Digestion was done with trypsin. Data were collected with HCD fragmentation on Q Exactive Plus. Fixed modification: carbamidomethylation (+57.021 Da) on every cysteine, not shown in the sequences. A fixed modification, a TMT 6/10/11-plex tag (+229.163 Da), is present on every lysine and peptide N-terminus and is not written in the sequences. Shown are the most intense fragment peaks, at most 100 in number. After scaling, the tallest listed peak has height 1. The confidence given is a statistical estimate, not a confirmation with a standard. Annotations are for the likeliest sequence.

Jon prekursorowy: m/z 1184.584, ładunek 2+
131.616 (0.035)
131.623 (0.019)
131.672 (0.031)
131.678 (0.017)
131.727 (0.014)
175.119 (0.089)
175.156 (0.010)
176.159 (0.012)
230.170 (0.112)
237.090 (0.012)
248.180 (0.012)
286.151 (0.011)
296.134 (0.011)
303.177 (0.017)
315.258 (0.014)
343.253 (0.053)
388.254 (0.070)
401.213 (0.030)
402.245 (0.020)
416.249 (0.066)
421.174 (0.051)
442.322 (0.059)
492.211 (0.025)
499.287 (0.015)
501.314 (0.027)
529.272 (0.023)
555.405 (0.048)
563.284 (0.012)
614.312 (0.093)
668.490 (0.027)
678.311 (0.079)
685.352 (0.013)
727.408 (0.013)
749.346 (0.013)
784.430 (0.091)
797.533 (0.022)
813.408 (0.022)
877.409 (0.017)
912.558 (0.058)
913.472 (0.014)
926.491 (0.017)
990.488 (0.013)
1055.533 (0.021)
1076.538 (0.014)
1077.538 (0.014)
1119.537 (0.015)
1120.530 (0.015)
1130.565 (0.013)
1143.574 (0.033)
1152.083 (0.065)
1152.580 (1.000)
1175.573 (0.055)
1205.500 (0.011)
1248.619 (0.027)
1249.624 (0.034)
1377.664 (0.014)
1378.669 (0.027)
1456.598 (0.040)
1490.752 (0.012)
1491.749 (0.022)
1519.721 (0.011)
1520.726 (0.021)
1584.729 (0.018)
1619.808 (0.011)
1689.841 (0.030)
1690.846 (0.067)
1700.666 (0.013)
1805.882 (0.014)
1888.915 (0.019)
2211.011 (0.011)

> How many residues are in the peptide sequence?
Residues: 18.

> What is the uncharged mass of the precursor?
2367.153 Da, calculated as (m/z − 1.00728) × 2.

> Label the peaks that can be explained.
y1 +R at 175.119; y3 +PE at 401.213; y4 +Q at 529.272; y9 at 1205.500; y12 +GGH at 1456.598; y14 +ED at 1700.666; b1 +L at 343.253; b2 +V at 442.322; b3 +L at 555.405; b4 +L at 668.490; b5 +E at 797.533; b6 +D at 912.558; y2-H2O at 286.151; a1 at 315.258; precursor-H2O^2 at 1175.573; intact tag at 230.170

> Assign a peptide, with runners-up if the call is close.
LVLLEDGGHSCNWEQPER, 0.99
Looks chimeric with: WM[Oxidation]DAQLEATYEGPEVVQR, 2+, precursor 1184.08. Ions: y2 at 303.177; y3 at 402.245; y4 at 501.314; b2 at 563.284; b3 at 678.311; y6 at 727.408; b4 at 749.346; y7 at 784.430; b5 at 877.409; y8 at 913.472; b6 at 990.488; y9 at 1076.538; b7 at 1119.537; y11 at 1248.619; y12 at 1377.664; y13 at 1490.752; y15 at 1689.841